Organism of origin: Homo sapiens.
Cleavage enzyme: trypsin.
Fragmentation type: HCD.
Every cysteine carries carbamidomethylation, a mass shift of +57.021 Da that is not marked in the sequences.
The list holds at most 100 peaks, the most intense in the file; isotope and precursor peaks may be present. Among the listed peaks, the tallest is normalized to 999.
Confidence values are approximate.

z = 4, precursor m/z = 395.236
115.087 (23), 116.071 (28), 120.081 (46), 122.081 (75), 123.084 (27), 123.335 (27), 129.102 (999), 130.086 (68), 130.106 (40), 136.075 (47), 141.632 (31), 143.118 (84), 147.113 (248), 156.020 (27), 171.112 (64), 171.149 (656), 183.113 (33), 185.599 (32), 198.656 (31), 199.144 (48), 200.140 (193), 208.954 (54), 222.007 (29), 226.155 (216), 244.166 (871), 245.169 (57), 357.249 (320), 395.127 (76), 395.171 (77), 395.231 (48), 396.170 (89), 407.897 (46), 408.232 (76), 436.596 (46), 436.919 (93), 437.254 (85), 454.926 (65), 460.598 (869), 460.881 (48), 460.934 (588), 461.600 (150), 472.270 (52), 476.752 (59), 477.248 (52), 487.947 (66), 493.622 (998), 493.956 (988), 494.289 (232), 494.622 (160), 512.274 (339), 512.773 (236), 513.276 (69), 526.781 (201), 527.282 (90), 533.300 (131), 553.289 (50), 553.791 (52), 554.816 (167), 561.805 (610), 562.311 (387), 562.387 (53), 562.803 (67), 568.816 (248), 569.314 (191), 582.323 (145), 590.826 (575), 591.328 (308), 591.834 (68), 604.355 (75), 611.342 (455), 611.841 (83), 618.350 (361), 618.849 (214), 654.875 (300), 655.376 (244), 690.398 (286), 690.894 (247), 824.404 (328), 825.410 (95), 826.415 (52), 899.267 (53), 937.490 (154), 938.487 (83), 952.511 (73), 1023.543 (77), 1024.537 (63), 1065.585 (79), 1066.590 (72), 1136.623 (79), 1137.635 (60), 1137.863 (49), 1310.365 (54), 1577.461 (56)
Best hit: VVAKKYRNFDIPK (99%)
PTMs: none; Molecular formula: C74H120N20O18; Matched intensity: 65%; Organism: Homo sapiens; Neutral mass: 1576.915 Da
Labelled peaks: 120.081 immonium F | 129.102 y1-H2O | 130.086 y1-NH3 | 130.106 y1-H2O isotope | 136.075 immonium Y | 143.118 internal VA-CO | 147.113 y1 | 171.112 internal VA | 171.149 a2 | 199.144 b2 | 200.140 internal AK | 226.155 y2-H2O | 244.166 y2 | 245.169 y2 isotope | 357.249 y3 | 407.897 b10^3 | 436.919 y10^3 | 437.254 y10^3 isotope | 460.598 y11^3 | 460.934 y11^3 isotope | 493.622 y12^3 | 493.956 y12^3 isotope | 494.289 y12^3 2nd isotope | 494.622 y12^3 3rd isotope | 526.781 y8^2 | 527.282 y8^2 isotope | 562.311 internal KYRN | 590.826 y9^2 | 591.328 y9^2 isotope | 591.834 y9^2 2nd isotope | 611.342 b10^2 | 611.841 b10^2 isotope | 654.875 y10^2 | 655.376 y10^2 isotope | 690.398 y11^2